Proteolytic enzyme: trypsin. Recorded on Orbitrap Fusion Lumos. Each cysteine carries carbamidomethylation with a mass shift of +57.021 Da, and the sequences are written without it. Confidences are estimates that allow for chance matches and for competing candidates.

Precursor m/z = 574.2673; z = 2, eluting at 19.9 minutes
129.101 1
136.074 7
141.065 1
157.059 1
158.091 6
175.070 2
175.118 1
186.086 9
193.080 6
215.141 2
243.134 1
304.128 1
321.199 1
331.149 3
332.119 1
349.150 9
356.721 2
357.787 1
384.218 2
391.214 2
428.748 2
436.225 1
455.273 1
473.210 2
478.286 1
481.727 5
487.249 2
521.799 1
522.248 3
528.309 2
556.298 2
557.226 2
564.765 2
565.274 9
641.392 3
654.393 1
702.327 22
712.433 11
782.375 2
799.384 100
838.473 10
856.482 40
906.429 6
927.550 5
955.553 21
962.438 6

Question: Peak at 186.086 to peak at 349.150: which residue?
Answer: A difference of 163.064 is observed; it matches tyrosine (Y), residue mass 163.063.

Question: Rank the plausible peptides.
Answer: NAYPHEFNR
Match confidence: 0.99
Not ruled out: none found

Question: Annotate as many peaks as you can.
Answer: y6 799.384, y5 702.327, b2 186.086, y4 565.274, b3 349.150, Y immonium 136.074, y7 962.438, a2 158.091, y7++ 481.727, y7-NH3++ 473.210, y3 436.225, b3-NH3 332.119, y1 175.118

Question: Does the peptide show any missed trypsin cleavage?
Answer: No missed sites.

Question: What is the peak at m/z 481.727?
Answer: mz=481.727; ion=y7++; description=the last 7 residues (YPHEFNR), charge 2+

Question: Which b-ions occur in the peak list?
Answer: b2 and b3.